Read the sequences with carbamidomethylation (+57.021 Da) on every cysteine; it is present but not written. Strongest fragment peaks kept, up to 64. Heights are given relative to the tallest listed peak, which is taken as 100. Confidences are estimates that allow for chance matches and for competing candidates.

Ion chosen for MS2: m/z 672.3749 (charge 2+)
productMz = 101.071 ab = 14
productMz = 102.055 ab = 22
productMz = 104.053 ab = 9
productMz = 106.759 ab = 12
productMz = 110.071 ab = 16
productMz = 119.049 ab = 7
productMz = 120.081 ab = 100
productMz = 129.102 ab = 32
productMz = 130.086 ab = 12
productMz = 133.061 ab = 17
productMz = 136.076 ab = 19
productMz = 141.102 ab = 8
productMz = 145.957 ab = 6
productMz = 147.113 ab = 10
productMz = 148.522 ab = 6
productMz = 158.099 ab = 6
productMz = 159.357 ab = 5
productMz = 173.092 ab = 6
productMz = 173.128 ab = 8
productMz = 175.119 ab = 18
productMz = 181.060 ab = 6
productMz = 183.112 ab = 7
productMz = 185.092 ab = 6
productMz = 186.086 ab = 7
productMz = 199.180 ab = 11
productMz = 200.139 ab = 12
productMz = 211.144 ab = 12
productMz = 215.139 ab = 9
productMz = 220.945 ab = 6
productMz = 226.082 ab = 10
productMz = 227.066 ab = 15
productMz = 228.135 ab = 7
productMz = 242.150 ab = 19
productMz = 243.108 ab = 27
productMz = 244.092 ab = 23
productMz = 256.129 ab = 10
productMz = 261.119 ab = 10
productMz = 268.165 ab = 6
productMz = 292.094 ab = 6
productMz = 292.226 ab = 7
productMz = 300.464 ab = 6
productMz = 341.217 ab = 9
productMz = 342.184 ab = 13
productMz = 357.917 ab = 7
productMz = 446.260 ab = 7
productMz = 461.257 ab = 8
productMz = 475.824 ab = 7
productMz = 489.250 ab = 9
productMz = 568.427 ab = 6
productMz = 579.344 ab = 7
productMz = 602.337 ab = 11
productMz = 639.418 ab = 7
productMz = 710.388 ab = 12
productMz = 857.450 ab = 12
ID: TPGIPLMFIIQN
Reliability: very high, 99%
Also possible: none in contention
Modifications: none | Formula: C63H102N14O16S | Mass error: +2.5 ppm | Neutral mass: 1342.735 Da | Stretches of unproven order: T1-G3, I4-L6
Peak identities: imm. F 120.081, y2-H2O 243.108, y2-NH3 244.092, y1 133.061, imm. Q 101.071, int PLM 342.184, b8 857.450, b7 710.388, int PLMFI 602.337, y2 261.119, b3 256.129, int PLMF 489.250, imm. M 104.053, b6 579.344, a3 228.135, int PGI 268.165

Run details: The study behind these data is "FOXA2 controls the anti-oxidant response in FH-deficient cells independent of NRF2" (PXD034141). The sample was sourced from Mus musculus. Experimental condition: strain: Fh1-/- clone 1 cell line; material: cells; genotype: Fh1 knockout; time: 48 hours culture; extract: RIME immunoprecipitation, on-bead tryptic digest. Peptides were produced with trypsin as the protease. Spectra from Q Exactive HF, fragmentation method HCD.